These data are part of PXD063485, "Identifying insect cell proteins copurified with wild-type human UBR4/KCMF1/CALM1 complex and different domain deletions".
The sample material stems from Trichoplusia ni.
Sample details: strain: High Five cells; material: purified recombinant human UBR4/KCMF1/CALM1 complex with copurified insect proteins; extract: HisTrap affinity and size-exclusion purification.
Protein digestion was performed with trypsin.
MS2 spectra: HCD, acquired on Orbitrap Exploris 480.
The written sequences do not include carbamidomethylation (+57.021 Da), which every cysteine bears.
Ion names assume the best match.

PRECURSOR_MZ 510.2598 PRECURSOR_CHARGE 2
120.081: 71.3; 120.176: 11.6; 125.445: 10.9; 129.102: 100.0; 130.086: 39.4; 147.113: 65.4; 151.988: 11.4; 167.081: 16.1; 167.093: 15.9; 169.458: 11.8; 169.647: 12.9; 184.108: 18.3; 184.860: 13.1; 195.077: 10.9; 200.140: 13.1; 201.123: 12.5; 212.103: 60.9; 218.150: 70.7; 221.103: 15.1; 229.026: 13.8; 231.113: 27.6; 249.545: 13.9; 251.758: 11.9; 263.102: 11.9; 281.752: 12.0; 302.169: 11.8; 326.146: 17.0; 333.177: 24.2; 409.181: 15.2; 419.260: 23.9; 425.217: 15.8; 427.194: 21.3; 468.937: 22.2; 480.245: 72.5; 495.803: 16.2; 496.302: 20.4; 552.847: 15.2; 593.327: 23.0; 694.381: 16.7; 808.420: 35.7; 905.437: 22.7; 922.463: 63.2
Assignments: 147.11: y1 +K; 218.15: y2 +A; 333.18: y3 +D; 480.25: y4 +F; 593.33: y5 +I; 694.38: y6 +T; 808.42: y7 +N; 922.46: y8 +N; 212.10: b2 +PN; 326.15: b3 +N; 427.19: b4 +T; 129.10: y1-H2O; 130.09: y1-NH3; 200.14: y2-H2O; 201.12: y2-NH3; 905.44: y8-NH3; 195.08: b2-NH3; 409.18: b4-H2O; 184.11: a2; 263.10: int FD; 120.08: F immonium
Proposed sequence: PNNTIFDAK
Probability: 99%
Modified residues: none
Molecular formula: C45H70N12O15
Calculated mass: 1018.5084 Da
Precursor error: -3.2 ppm
Precursor neutral mass: 1018.505 Da
Peptide ends: one end was not made by the enzyme
Order taken from the database: none